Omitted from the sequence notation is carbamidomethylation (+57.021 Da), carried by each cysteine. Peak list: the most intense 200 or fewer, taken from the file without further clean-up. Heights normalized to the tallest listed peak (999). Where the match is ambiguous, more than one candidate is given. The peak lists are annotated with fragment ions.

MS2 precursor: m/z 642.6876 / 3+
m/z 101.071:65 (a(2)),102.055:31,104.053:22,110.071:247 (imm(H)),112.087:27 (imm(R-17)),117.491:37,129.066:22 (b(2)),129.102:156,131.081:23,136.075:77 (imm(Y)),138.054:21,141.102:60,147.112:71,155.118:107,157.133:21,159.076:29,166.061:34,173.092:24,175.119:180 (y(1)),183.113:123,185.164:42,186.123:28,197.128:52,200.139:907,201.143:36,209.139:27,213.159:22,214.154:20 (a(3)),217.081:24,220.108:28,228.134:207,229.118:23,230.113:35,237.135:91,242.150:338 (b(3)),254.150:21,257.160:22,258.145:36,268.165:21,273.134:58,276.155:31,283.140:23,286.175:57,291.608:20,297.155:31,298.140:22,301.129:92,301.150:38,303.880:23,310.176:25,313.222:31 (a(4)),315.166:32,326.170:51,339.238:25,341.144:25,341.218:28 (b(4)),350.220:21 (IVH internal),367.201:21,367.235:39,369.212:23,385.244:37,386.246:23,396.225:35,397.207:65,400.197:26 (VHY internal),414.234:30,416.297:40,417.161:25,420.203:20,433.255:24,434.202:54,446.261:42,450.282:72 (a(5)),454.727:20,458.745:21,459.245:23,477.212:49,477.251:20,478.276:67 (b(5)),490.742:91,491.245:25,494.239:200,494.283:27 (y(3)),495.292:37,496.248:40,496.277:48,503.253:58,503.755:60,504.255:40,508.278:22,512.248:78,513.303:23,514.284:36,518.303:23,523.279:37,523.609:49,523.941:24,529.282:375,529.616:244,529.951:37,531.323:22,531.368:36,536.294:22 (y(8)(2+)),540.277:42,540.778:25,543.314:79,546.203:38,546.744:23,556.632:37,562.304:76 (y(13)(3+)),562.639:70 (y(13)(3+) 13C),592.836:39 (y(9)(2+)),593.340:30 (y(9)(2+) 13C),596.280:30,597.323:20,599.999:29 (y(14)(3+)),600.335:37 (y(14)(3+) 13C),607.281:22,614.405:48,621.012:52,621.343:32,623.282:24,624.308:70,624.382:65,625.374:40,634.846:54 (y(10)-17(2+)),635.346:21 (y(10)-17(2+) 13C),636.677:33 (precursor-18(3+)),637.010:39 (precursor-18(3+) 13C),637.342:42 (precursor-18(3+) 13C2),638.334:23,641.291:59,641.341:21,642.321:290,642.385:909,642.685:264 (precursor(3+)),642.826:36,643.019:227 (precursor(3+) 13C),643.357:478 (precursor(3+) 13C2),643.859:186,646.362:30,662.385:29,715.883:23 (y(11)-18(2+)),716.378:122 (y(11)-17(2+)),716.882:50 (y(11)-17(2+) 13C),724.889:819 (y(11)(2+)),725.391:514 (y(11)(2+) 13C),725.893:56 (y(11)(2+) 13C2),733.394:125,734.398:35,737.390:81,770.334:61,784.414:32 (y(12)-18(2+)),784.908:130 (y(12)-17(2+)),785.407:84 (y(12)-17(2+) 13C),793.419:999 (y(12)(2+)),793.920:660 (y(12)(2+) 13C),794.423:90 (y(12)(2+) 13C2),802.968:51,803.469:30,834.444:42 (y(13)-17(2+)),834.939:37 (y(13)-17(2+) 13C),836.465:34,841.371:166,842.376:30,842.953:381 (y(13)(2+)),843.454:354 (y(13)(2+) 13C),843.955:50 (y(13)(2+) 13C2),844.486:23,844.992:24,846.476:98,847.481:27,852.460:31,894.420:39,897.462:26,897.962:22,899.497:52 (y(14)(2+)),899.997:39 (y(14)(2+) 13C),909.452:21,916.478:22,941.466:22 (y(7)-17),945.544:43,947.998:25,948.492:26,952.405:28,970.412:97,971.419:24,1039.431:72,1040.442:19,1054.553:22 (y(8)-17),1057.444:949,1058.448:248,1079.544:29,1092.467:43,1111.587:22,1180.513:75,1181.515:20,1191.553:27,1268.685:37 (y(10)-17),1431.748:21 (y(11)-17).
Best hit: GAIVHYTILNNHVYRR
Conf.: fairly confident
Modified residues: none; Chemical formula: C87H136N28O22; Backbone bonds with an ion: 8 of 15; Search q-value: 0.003; From protein: Protein O-glucosyltransferase 3 (POGLUT3, Q7Z4H8); Residues: 191-206; Organism: Homo sapiens; Precursor neutral mass: 1925.041 Da

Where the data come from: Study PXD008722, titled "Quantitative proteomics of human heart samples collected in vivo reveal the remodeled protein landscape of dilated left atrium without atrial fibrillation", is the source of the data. Sample organism: Homo sapiens. Conditions of this sample: material: right atrium biopsy; clinical group: mitral valve regurgitation; fraction: 6. Enzyme used for proteolysis: trypsin. Data were collected with HCD fragmentation on Q Exactive.